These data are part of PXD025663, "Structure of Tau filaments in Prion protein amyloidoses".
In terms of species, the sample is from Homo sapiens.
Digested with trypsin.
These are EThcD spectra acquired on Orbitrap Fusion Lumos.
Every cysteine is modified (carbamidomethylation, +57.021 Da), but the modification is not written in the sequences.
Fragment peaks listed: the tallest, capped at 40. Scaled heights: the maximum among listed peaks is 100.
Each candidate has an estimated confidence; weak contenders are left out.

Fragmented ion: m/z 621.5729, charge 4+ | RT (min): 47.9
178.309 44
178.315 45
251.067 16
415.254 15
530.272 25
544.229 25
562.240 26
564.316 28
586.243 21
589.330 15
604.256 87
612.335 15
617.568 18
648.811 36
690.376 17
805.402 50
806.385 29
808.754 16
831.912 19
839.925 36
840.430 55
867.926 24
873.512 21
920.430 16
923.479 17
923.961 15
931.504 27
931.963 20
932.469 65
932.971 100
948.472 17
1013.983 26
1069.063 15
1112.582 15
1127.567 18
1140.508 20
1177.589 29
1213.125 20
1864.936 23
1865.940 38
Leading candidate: ENSLKTDDYGRDLSSVQTLLTK - 99%
Mods: none
Molecular formula: C105H175N29O40
Calculated mass: 2482.2551 Da
Precursor error: +3.0 ppm
Explained intensity: 36%
Protein match: Spectrin alpha chain, non-erythrocytic 1 (SPTAN1, Q13813)
Neutral mass: 2482.262 Da
Order not fixed by the main ion series: E1-N2, L4-K5, Y9-G10, D12-S14, S15-T18, L19-T21
Annotation: z15^2 = 840.430; c7 = 805.402; c11^2 = 648.811; y15-NH3^2 = 839.925; c14^2 = 806.385; c21^2 = 1177.589; b10^2 = 562.240; c18^2 = 1013.983; z8 = 873.512; c10 = 1140.508; c6 = 690.376; z17^2 = 948.472; c8 = 920.430; z19^2 = 1069.063; z20^2 = 1112.582; c5 = 589.330